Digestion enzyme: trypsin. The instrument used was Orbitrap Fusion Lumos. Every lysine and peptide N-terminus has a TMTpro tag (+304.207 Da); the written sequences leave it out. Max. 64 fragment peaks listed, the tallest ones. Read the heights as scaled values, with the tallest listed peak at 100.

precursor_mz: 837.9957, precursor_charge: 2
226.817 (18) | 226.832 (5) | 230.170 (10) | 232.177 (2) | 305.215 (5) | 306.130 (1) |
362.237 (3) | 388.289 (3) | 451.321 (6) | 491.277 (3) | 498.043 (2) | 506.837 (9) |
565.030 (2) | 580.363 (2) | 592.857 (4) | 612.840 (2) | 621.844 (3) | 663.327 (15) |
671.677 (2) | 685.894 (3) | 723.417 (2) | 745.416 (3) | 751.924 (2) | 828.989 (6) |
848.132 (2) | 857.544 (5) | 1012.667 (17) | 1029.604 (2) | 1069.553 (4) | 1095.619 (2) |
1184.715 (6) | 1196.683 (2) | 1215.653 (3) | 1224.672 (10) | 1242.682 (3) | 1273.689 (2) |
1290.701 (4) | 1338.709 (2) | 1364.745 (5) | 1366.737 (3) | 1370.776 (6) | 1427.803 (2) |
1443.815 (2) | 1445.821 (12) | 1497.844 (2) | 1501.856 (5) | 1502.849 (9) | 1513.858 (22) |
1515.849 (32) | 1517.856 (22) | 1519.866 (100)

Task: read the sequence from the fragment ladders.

From precursor m/z 837.9957 and charge 2+, the neutral mass comes to 1673.977 Da.

y ions, from the C-terminus, starting at water plus a proton (19.018):
y1 451.321: +432.303 = K(+304.21)
y2 580.363: +129.042 = E
y3 1012.667: +432.304 = K(+304.21)
y5 1184.715: +172.048 = a gap that could be D + G
What remains between the final y ion and the whole peptide (MH+)? 490.27 = a gap that could be W, or A + D, or E + G, after taking off the terminal +304.21

Reading from the N-terminal end, the b series starts at a proton (1.007):
b1 362.237: +361.230 = G with the terminal +304.21
b2 491.277: +129.040 = E
b4 663.327: +172.050 = a gap that could be D + G
b6 1224.672: +561.345 = a gap that could be E + K(+304.21)
Beyond the last b ion, up to the whole peptide (MH+, less water): 432.30 = K(+304.21)

Combined: GE(172.050 Da)KEK. These steps give only the mass of each gap.

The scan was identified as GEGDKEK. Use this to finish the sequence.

172.050 = GD (calculated 172.048)
The whole peptide comes to 1673.977 Da, against 1673.977 measured.

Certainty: 0.95
Fragment assignments: whole tag = 305.215, b1 = 362.237, y1 = 451.321, b2 = 491.277, y2 = 580.363, y5 2+ = 592.857, b6 2+ = 612.840, b4 = 663.327, precursor-H2O 2+ = 828.989, y3 = 1012.667, y5 = 1184.715, a6 = 1196.683, b6 = 1224.672